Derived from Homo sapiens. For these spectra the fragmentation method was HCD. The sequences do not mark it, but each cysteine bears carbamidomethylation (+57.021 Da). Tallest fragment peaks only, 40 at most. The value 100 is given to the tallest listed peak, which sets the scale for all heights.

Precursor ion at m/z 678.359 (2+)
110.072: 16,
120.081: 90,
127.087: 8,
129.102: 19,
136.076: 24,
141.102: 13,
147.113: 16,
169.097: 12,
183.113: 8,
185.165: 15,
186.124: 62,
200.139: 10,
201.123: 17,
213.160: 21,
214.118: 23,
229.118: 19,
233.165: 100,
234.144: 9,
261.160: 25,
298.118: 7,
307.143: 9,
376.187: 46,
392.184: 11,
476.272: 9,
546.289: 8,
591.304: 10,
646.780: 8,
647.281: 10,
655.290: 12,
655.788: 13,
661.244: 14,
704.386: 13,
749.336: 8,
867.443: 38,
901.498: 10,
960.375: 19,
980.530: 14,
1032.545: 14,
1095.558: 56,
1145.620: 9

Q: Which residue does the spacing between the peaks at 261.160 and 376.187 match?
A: The difference is 115.027, which corresponds to aspartate (D), residue mass 115.027.

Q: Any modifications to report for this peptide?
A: No modification to report.

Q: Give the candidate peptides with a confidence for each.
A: FIDIYLDELSK
Assignment confidence: firm
Lower-ranked matches: none

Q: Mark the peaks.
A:
- 147.113: y1
- 234.144: y2
- 476.272: y4
- 591.304: y5
- 704.386: y6
- 867.443: y7
- 980.530: y8
- 1095.558: y9
- 261.160: b2
- 376.187: b3
- 129.102: y1-H2O
- 233.165: a2
- 183.113: int LS-H2O
- 201.123: int LS
- 229.118: int ID
- 392.184: int DIY
- 120.081: Imm-F
- 136.076: Imm-Y

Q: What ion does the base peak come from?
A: The peak at m/z 233.165 is a2: the first 2 residues (FI), charge 1+, minus CO.

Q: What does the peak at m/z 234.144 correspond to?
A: The ion at m/z 234.144 is y2, corresponding to the last 2 residues (SK), charge 1+.

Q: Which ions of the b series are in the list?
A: b2 and b3.

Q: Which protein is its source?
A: Ribosomal RNA processing protein 1 homolog B (RRP1B, Q14684), residues 168 to 178.